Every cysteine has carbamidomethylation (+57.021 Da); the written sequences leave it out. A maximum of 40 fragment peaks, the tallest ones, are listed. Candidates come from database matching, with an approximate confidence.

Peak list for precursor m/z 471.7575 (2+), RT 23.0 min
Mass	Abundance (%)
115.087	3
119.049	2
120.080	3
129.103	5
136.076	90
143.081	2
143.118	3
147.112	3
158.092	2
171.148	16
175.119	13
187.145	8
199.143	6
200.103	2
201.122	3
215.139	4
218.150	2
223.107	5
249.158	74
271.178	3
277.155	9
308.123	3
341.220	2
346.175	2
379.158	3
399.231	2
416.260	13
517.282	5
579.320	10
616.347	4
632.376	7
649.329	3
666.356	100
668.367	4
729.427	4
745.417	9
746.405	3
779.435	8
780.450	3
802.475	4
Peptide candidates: {"YISYGALR": "99%"}
Mass error: +3.6 ppm | Matched intensity: 75% | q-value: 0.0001 | Order not shown by the fragments: G5-L7
Annotation:
666.356: y6
136.076: Y immonium
249.158: a2
175.119: y1
416.260: y4
579.320: y5
277.155: b2
779.435: y7
649.329: y6-NH3
379.158: internal SYGA
271.178: y2-NH3
201.122: internal IS
308.123: internal SYG
346.175: b3-H2O
158.092: y1-NH3
399.231: y4-NH3

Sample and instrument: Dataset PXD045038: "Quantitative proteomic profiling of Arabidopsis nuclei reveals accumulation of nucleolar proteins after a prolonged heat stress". The sample was obtained from Arabidopsis thaliana. The study asks how heat stress changes the nuclear proteome of Arabidopsis seedlings. Nuclei were isolated from 15-day-old Col-0 seedlings at 22 °C, after 37 °C for 4 h or 24 h, and after 24 h recovery at 22 °C, with three biological replicates each, and analysed by label-free quantification. Experimental condition: strain: Col-0; material: seedling nuclei; time: 15-day-old seedlings; medium: MS medium with 1% sucrose; extract: nuclear protein extract. The digestion used trypsin. Spectra were acquired on Q Exactive Plus.